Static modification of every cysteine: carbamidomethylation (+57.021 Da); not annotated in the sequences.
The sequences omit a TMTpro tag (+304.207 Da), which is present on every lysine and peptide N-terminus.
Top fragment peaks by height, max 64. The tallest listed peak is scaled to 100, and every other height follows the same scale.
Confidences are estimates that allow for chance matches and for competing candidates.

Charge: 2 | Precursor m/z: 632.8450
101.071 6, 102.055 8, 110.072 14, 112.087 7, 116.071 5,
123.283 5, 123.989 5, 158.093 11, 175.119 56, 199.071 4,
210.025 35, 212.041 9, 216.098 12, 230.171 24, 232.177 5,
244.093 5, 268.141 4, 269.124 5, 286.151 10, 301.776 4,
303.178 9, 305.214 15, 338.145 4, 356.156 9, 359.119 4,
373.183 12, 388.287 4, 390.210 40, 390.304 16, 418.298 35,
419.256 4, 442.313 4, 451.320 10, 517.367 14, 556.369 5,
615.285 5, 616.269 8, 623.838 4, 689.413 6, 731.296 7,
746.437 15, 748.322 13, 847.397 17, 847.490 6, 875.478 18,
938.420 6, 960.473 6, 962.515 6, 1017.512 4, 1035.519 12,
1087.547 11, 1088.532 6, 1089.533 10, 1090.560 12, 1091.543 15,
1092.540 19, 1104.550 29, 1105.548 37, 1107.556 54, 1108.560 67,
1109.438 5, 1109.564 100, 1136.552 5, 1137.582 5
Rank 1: LVDGGESQR
Conf.: very high
Precursor mass error: +0.9 ppm | Explained intensity: 38% | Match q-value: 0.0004 | Order not fixed by the main ion series: D3-G4
Peak assignments: immonium Q 101.07 | immonium E 102.06 | immonium R-NH3 112.09 | y1-NH3 158.09 | y1 175.12 | int(GGE) 244.09 | y2-NH3 286.15 | y2 303.18 | intact tag 305.21 | int(DGGE) 359.12 | y3-NH3 373.18 | y3 390.21 | a1 390.30 | b1 418.30 | b2 517.37 | y6-H2O 615.29 | y6-NH3 616.27 | precursor-H2O++ 623.84 | b4 689.41 | y7-NH3 731.30 | b5 746.44 | y7 748.32 | y8 847.40 | a6 847.49 | b6 875.48 | b7 962.52

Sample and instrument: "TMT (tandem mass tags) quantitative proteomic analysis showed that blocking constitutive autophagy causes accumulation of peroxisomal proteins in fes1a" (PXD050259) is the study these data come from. The origin of the sample is Arabidopsis thaliana. Experimental condition: material: seedlings; medium: MS solid medium. Digestion protease: trypsin. The instrument was Q Exactive HF, and the fragmentation method was HCD.